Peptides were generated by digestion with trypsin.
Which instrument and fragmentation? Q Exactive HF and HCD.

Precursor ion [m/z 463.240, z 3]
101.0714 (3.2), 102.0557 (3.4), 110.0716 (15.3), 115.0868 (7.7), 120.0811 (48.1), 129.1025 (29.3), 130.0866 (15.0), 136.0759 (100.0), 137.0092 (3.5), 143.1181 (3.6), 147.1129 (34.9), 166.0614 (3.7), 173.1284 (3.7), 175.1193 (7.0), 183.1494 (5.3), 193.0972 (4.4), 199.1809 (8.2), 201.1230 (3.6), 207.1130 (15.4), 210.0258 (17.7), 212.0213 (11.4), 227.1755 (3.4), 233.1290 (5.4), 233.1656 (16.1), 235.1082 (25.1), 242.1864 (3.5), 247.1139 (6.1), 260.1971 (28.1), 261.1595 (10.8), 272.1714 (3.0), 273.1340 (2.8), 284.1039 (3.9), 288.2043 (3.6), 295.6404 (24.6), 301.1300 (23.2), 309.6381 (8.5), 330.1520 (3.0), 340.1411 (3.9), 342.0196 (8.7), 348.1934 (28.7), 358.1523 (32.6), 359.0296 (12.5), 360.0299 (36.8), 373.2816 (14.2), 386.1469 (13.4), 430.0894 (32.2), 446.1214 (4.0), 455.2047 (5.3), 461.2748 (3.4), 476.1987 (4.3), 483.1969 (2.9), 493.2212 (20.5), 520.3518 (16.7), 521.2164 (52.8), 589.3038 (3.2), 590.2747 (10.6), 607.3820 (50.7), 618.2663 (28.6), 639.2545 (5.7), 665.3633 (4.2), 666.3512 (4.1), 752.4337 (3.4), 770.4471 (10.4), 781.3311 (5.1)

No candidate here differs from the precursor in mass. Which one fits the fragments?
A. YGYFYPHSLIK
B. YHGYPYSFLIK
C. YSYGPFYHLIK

Answer: B
Matched b and y ions per candidate: 3 for A, 12 for B and 3 for C.

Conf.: high
Labelled peaks:
mz,ion
147.1129,y1
260.1971,y2
373.2816,y3
520.3518,y4
607.3820,y5
770.4471,y6
301.1300,b2
358.1523,b3
521.2164,b4
618.2663,b5
309.6381,b5^2
781.3311,b6
129.1025,y1-18
130.0866,y1-17
242.1864,y2-18
752.4337,y6-18
340.1411,b3-18
273.1340,a2
493.2212,a4
590.2747,a5
199.1809,internal-LI-28
207.1130,internal-SF-28
227.1755,internal-LI
233.1656,internal-FL-28
235.1082,internal-SF
261.1595,internal-FL
348.1934,internal-SFL
455.2047,internal-HGYP
461.2748,internal-SFLI
110.0716,imm H
120.0811,imm F
136.0759,imm Y